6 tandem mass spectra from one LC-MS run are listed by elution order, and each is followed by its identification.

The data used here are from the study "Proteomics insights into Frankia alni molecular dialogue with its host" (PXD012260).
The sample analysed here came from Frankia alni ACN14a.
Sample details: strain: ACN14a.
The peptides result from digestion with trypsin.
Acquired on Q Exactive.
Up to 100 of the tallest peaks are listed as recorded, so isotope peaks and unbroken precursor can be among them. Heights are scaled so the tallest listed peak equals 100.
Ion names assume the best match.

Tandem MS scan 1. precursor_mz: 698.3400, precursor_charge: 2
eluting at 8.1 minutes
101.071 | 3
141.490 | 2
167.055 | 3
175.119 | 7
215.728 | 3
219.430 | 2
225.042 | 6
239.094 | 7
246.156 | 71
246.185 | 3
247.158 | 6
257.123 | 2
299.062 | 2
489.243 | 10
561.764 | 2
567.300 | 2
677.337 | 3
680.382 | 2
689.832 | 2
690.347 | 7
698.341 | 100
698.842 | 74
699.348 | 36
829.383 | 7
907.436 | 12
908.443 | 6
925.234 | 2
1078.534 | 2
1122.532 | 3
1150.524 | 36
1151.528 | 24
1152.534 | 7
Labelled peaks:
175.119  y1 +R
246.156  y2 +A
489.243  y5 +GAD
829.383  y9
257.123  b3 +AGQ
567.300  b6 +PGR
907.436  b10
1150.524  b13 +GAD
1122.532  y12-17
561.764  y12-17(2+)
101.071  a2
689.832  precursor-17(2+)
698.341  precursor(2+)
247.158  y2+i
698.842  precursor(2+)+i
699.348  precursor(2+)+2i
908.443  b10+i
1151.528  b13+i
1152.534  b13+2i
Matches:
  AGQPGRPAGDGADAR, 90%
Formula: C55H90N22O21
Calculated mass: 1394.6651 Da
Precursor mass error: +0.3 ppm
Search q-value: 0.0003
Order not fixed by the main ion series: A1-Q3, P4-R6, P7-D10, G11-D13

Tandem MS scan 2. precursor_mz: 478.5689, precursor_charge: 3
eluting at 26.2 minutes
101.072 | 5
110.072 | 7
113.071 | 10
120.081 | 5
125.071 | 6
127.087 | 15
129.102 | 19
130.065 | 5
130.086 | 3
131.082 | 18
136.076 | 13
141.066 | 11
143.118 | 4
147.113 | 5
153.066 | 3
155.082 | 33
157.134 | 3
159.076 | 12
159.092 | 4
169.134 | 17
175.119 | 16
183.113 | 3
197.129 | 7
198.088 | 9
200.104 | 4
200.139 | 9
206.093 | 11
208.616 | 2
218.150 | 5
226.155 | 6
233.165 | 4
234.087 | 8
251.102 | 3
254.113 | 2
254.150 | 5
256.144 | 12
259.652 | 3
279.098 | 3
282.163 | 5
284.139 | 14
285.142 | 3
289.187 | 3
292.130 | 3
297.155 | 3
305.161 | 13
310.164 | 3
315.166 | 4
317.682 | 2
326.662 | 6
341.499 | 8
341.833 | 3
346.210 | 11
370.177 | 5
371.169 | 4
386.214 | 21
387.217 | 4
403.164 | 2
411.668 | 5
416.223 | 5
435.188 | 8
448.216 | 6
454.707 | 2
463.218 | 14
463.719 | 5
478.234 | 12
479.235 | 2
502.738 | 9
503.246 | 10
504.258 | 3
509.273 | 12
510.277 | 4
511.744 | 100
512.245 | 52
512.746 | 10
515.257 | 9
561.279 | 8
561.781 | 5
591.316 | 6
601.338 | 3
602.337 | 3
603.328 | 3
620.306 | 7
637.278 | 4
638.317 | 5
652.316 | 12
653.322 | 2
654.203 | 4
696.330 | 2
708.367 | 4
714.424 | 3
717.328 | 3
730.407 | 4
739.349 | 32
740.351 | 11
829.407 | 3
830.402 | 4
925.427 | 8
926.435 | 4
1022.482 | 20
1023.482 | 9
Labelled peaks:
175.119  y1 +R
386.214  y3 +PN
515.257  y4 +E
652.316  y5 +H
326.662  y5(2+)
739.349  y6 +S
370.177  y6(2+)
925.427  y7 +W
463.218  y7(2+)
1022.482  y8 +P
511.744  y8(2+)
561.279  y9(2+) +V
638.317  y11(2+) +GP
159.076  b2 +GT
509.273  b6
454.707  y7-17(2+)
502.738  y8-18(2+)
141.066  b2-18
198.088  b3-18
131.082  a2
127.087  GP-28 internal
155.082  GP internal
169.134  PV-28 internal
197.129  PV internal
254.150  GPV internal
256.144  PW-28 internal
284.139  PW internal
371.169  PWS internal
637.278  PWSHE internal
110.072  imm(H)
159.092  imm(W)
285.142  PW internal+i
387.217  y3+i
463.719  y7(2+)+i
510.277  b6+i
512.245  y8(2+)+i
512.746  y8(2+)+2i
561.781  y9(2+)+i
653.322  y5+i
740.351  y6+i
926.435  y7+i
1023.482  y8+i
Matches:
  GTGPVPWSHEPNR, 99%
Formula: C63H92N20O19
Calculated mass: 1432.6848 Da
Precursor mass error: +0.1 ppm
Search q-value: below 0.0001
Order not fixed by the main ion series: G1-T2, G3-P4, P11-N12

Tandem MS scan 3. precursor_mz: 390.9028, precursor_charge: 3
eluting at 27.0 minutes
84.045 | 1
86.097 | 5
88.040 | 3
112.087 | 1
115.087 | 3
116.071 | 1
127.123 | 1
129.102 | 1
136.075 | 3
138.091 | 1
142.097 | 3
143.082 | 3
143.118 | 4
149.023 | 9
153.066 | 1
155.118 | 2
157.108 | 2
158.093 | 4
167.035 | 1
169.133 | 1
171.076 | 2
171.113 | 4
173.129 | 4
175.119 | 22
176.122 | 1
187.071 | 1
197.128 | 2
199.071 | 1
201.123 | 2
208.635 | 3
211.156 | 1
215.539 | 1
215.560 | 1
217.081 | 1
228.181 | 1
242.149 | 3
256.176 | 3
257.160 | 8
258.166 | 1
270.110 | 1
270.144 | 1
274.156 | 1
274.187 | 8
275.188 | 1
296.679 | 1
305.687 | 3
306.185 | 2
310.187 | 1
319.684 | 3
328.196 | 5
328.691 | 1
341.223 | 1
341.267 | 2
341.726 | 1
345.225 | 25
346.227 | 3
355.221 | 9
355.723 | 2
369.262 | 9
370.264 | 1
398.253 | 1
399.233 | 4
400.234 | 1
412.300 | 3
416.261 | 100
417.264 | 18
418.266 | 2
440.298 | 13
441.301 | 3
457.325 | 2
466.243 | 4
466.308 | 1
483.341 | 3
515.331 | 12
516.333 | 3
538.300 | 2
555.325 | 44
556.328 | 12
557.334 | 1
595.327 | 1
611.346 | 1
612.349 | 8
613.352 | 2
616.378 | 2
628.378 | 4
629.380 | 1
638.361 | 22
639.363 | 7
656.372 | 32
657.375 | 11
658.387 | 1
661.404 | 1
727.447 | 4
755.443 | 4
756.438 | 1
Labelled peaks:
175.119  y1 +R
274.187  y2 +V
345.225  y3 +A
416.261  y4 +A
208.635  y4(2+)
515.331  y5 +V
616.378  y6 +T
256.176  b2 +RV
369.262  b3 +L
440.298  b4 +A
555.325  b5 +D
656.372  b6 +T
328.691  b6(2+)
755.443  b7 +V
157.108  y1-18
158.093  y1-17
257.160  y2-17
328.196  y3-17
398.253  y4-18
399.233  y4-17
538.300  b5-17
638.361  b6-18
319.684  b6-18(2+)
228.181  a2
341.267  a3
412.300  a4
628.378  a6
727.447  a7
115.087  AA-28 internal
143.082  AA internal
143.118  VA-28 internal
171.113  VA internal
173.129  TV-28 internal
187.071  AD internal
199.071  DT-18 internal
201.123  TV internal
217.081  DT internal
242.149  VAA internal
86.097  imm(L/I)
88.040  imm(D)
112.087  imm(R-17)
176.122  y1+i
258.166  y2-17+i
275.188  y2+i
346.227  y3+i
370.264  b3+i
400.234  y4-17+i
417.264  y4+i
418.266  y4+2i
441.301  b4+i
516.333  y5+i
556.328  b5+i
557.334  b5+2i
629.380  a6+i
639.363  b6-18+i
657.375  b6+i
Matches:
  RVLADTVAAVR, 99%
Formula: C50H91N17O15
Calculated mass: 1169.6881 Da
Precursor mass error: -1.3 ppm
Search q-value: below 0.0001
Order not fixed by the main ion series: R1-V2

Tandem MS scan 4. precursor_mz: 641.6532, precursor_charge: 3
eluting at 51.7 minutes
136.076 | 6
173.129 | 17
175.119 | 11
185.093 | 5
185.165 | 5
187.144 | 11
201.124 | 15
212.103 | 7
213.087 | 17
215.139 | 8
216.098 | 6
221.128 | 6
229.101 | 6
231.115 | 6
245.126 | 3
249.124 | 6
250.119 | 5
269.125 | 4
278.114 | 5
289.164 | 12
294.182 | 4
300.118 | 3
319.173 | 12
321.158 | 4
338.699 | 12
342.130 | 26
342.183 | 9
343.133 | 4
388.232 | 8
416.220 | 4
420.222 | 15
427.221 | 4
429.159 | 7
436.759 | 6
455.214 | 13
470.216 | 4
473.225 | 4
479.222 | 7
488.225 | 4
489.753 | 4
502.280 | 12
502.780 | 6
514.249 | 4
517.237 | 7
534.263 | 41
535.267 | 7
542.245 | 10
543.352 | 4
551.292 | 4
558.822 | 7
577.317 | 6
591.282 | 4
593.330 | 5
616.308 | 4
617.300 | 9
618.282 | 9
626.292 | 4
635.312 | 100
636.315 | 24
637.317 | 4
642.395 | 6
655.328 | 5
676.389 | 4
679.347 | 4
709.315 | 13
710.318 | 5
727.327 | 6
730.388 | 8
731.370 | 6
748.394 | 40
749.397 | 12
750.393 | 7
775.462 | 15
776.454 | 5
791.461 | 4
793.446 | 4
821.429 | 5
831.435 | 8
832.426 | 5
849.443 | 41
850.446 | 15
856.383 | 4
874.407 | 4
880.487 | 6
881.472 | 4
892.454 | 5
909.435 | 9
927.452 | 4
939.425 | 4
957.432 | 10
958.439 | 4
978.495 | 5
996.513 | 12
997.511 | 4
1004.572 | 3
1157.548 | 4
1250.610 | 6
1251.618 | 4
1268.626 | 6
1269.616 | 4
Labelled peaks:
175.119  y1 +R
319.173  y3 +GS
420.222  y4 +T
534.263  y5 +N
635.312  y6 +T
748.394  y7 +L
849.443  y8 +T
996.513  y9 +F
1268.626  y13
201.124  b2 +IS
542.245  b5 +PDE
655.328  b6 +L
927.452  b10
245.126  y2-17
517.237  y5-17
617.300  y6-18
618.282  y6-17
730.388  y7-18
731.370  y7-17
831.435  y8-18
416.220  y8-18(2+)
978.495  y9-18
489.753  y9-18(2+)
1250.610  y13-18
909.435  b10-18
1157.548  b12-18
173.129  a2
514.249  a5
185.093  SP internal
187.144  TL-28 internal
213.087  PD internal
215.139  TL internal
216.098  TN internal
221.128  TF-28 internal
231.115  TF-18 internal
249.124  TF internal
300.118  SPD internal
342.130  PDE internal
455.214  PDEL internal
343.133  PDE internal+i
535.267  y5+i
636.315  y6+i
637.317  y6+2i
749.397  y7+i
850.446  y8+i
997.511  y9+i
1251.618  y13-18+i
Matches:
  ISPDELGGGTFTLTNTGSR, 99%
Formula: C81H131N23O31
Calculated mass: 1921.9381 Da
Precursor mass error: -0.2 ppm
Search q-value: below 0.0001
Order not fixed by the main ion series: I1-S2, P3-E5, G7-T10, G17-S18

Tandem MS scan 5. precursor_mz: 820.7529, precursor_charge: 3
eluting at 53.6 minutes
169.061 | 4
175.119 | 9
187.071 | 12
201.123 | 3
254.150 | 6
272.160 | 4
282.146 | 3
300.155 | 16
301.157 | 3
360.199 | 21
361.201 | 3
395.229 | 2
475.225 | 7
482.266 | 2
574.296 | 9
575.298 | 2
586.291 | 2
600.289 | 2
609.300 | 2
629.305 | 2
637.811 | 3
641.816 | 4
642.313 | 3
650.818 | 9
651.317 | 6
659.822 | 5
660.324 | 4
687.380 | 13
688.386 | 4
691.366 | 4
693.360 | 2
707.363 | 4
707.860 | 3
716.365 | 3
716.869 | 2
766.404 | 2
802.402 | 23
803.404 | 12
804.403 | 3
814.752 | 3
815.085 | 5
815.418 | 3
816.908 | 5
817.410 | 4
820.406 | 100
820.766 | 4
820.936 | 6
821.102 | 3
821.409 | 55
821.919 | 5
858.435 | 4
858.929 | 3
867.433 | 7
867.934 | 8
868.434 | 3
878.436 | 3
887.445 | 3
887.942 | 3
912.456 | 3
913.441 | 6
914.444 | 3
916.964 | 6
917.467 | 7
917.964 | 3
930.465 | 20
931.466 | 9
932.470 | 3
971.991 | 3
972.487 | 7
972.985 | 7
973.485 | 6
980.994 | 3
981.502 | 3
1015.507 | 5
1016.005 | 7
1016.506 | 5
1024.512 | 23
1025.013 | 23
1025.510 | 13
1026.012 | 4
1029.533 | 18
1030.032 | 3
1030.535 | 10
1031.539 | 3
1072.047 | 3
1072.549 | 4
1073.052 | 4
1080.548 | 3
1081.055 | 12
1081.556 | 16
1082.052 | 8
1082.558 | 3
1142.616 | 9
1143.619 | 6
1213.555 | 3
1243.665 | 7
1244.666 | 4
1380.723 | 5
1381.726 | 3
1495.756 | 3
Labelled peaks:
175.119  y1 +R
360.199  y3 +QG
475.225  y4 +D
574.296  y5 +V
687.380  y6 +L
802.402  y7 +D
930.465  y8 +Q
1029.533  y9 +V
1142.616  y10 +L
1243.665  y11 +T
1380.723  y12 +H
1495.756  y13 +D
816.908  y14(2+) +H
867.433  y15(2+) +T
916.964  y16(2+) +V
980.994  y17(2+) +Q
1024.512  y18(2+) +S
1081.055  y19(2+) +L
187.071  b2 +EG
300.155  b3 +I
609.300  b11(2+)
659.822  b12(2+) +T
716.365  b13(2+) +L
887.445  b16(2+) +VQD
912.456  y8-18
913.441  y8-17
858.435  y15-18(2+)
971.991  y17-18(2+)
972.487  y17-17(2+)
1015.507  y18-18(2+)
1016.005  y18-17(2+)
1072.047  y19-18(2+)
169.061  b2-18
282.146  b3-18
395.229  b4-18
482.266  b5-18
600.289  b11-18(2+)
650.818  b12-18(2+)
707.363  b13-18(2+)
878.436  b16-18(2+)
272.160  a3
814.752  precursor-18(3+)
201.123  LS internal
301.157  b3+i
361.201  y3+i
575.298  y5+i
651.317  b12-18(2+)+i
660.324  b12(2+)+i
688.386  y6+i
707.860  b13-18(2+)+i
716.869  b13(2+)+i
803.404  y7+i
804.403  y7+2i
815.085  precursor-18(3+)+i
815.418  precursor-18(3+)+2i
817.410  y14(2+)+i
858.929  y15-18(2+)+i
867.934  y15(2+)+i
868.434  y15(2+)+2i
887.942  b16(2+)+i
914.444  y8-17+i
917.467  y16(2+)+i
917.964  y16(2+)+2i
931.466  y8+i
932.470  y8+2i
972.985  y17-17(2+)+i
973.485  y17-17(2+)+2i
981.502  y17(2+)+i
1016.506  y18-17(2+)+i
1025.013  y18(2+)+i
1025.510  y18(2+)+2i
1026.012  y18(2+)+3i
1030.535  y9+i
1031.539  y9+2i
1072.549  y19-18(2+)+i
1073.052  y19-18(2+)+2i
1081.556  y19(2+)+i
1082.052  y19(2+)+2i
1082.558  y19(2+)+3i
1143.619  y10+i
1244.666  y11+i
1381.726  y12+i
Matches:
  EGILSQVTHDHTLVQDLVDQGR, 99%
Formula: C104H170N32O37
Calculated mass: 2459.2405 Da
Precursor mass error: -1.5 ppm
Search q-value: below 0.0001
Order not fixed by the main ion series: E1-G2, Q20-G21

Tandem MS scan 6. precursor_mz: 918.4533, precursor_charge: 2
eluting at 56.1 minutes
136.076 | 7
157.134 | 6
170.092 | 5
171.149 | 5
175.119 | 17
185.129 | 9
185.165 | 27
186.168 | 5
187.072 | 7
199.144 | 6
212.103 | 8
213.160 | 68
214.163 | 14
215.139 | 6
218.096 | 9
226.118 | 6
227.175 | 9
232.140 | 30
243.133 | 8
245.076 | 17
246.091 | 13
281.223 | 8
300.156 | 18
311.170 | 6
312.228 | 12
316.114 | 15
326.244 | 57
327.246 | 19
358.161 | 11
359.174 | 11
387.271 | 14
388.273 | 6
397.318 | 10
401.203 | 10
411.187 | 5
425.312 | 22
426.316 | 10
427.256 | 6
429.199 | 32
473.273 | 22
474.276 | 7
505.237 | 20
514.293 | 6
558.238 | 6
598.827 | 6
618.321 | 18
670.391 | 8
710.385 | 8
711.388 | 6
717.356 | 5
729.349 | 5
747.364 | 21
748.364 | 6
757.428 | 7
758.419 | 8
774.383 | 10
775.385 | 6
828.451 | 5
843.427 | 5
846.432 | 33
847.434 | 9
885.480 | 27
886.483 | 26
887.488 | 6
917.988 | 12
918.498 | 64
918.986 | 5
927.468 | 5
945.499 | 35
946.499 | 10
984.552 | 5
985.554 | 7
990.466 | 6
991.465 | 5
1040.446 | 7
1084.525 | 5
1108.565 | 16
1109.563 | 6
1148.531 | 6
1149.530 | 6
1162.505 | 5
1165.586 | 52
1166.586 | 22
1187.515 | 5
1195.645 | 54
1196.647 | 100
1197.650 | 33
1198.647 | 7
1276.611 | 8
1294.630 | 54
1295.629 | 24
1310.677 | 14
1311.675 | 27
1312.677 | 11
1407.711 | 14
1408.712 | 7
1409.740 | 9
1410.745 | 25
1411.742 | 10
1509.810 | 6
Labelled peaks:
175.119  y1 +R
232.140  y2 +G
505.237  y5 +GTD
618.321  y6 +L
747.364  y7 +E
846.432  y8 +V
945.499  y9 +V
1108.565  y10 +Y
1165.586  y11 +G
1294.630  y12 +E
1407.711  y13 +I
185.129  b2 +IA
300.156  b3 +D
429.199  b4 +E
729.349  y7-18
1276.611  y12-18
411.187  b4-18
157.134  a2
401.203  a4
316.114  ADE internal
358.161  DEI internal
136.076  imm(Y)
748.364  y7+i
847.434  y8+i
946.499  y9+i
1109.563  y10+i
1166.586  y11+i
1295.629  y12+i
1408.712  y13+i
Matches:
  IADEIEGYVVELGTDGR, 99%
Formula: C79H126N20O30
Calculated mass: 1834.8949 Da
Precursor mass error: -1.5 ppm
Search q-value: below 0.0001
Order not fixed by the main ion series: I1-A2, G13-D15